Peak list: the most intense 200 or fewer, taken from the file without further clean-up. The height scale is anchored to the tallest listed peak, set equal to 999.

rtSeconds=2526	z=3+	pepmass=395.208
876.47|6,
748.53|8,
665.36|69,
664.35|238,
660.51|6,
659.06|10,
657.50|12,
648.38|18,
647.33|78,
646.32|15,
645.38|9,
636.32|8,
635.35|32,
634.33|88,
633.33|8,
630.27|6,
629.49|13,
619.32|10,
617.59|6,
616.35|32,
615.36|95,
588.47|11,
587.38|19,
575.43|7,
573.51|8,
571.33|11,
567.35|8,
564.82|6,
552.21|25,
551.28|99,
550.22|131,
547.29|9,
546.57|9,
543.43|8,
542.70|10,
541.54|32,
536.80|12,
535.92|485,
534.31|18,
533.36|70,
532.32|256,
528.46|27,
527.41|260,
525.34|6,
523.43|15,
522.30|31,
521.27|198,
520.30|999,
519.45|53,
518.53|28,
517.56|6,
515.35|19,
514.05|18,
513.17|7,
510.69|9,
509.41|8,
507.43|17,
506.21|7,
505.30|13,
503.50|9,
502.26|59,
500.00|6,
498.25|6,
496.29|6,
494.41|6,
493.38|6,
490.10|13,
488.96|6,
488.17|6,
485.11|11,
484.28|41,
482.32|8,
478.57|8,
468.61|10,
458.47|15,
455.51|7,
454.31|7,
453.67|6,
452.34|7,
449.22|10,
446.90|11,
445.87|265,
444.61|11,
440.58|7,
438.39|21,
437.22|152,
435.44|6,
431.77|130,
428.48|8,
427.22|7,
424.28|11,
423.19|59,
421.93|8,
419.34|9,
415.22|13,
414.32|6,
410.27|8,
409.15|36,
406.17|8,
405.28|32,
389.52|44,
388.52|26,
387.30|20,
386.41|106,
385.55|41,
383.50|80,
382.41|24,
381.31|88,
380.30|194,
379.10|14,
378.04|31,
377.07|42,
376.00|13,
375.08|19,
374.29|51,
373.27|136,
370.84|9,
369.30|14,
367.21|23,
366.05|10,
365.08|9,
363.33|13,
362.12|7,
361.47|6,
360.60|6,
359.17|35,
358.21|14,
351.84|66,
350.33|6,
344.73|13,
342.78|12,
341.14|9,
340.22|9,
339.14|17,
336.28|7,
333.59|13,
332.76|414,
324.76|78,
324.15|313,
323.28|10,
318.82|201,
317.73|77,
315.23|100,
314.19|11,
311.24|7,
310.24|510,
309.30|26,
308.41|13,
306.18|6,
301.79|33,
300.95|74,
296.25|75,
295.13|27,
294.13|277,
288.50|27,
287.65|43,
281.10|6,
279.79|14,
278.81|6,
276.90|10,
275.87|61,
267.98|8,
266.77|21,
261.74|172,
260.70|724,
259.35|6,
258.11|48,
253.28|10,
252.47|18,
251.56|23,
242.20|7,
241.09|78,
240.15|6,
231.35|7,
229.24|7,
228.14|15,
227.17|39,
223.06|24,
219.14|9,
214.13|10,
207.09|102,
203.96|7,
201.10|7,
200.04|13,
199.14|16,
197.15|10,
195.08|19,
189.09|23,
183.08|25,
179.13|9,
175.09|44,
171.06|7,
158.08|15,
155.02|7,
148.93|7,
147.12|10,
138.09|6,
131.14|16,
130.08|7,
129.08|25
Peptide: IGHEINPEFK (prob. 0.99)
Mods: none; Monoisotopic mass: 1182.6033 Da; Cleavages seen: 6 of 9; Protein's organism: Clostridioides difficile; Neutral mass: 1182.602 Da; Residues the ladder does not order: G2-E4, F9-K10
Annotated peaks: y2 at 294.13, y3 at 423.19, y4 at 520.30, y4^2 at 260.70, y5 at 634.33, y5^2 at 317.73, y9^2 at 535.92, b4 at 437.22, b5 at 550.22, b6 at 664.35, b6^2 at 332.76, b8^2 at 445.87, y1-H2O at 129.08, y4-H2O at 502.26, b5-H2O at 532.32, b6-H2O^2 or b6-NH3^2 at 324.15, y3+i at 424.28, b4+i at 438.39, y4+i at 521.27, b5-H2O+i at 533.36, y5+i at 635.35, b6+i at 665.36

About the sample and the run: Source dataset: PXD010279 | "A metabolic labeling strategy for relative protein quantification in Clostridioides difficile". Sample origin: Clostridioides difficile 630. Cytosolic protein from sonicated cells, 14N sample mixed 1:1 with 15N heavy standard, SDS-PAGE with 10 gel slices, in-gel trypsin digestion, iRT peptides; nanoLC C18 80 min gradient, LTQ Orbitrap Velos Pro, top-20 DDA. Sample conditions: strain: 630Δerm; material: cells; extract: cytosolic protein fraction; medium: brain heart infusion (BHI) complex medium; time: late exponential phase; internal standard: 15N-labelled cells grown on 15N-CDCM. The protease used was trypsin. How were the spectra acquired? On LTQ Orbitrap Velos, using CID. MS2 resolution: low (0.5 m/z tolerance).